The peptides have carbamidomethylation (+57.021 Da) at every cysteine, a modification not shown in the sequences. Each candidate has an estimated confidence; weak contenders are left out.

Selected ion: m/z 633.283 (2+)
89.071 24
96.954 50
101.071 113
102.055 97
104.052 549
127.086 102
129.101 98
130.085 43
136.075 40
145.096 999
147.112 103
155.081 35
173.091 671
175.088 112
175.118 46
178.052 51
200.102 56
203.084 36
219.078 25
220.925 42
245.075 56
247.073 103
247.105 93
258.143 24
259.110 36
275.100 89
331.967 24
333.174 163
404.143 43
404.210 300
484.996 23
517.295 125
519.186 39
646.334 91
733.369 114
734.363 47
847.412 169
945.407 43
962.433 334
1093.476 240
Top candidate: TAMDNSEIAGEK (confidence 0.99)
Formula: C50H84N14O22S
Calculated monoisotopic mass: 1264.5605 Da
Bond coverage: 9 of 11
Neutral mass: 1264.551 Da
Order taken from the database: T1-A2, G10-E11
Marked peaks: E immonium at 102.06, M immonium at 104.05, y1-H2O at 129.10, y1-NH3 at 130.09, a2 at 145.10, y1 at 147.11, b2-H2O at 155.08, b2 at 173.09, internal AM-CO at 175.09, internal AM at 203.08, internal MD-CO at 219.08, internal MD at 247.07, y2-H2O at 258.14, y3 at 333.17, y4 at 404.21, y5 at 517.30, y6 at 646.33, y7 at 733.37, y8 at 847.41, y9-NH3 at 945.41, y9 at 962.43, y10 at 1093.48

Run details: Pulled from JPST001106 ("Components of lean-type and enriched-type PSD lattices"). Conditions of this sample: organism: Rattus norvegicus. Enzymatic digestion was performed using trypsin. MS/MS on Q Exactive, fragmentation by HCD.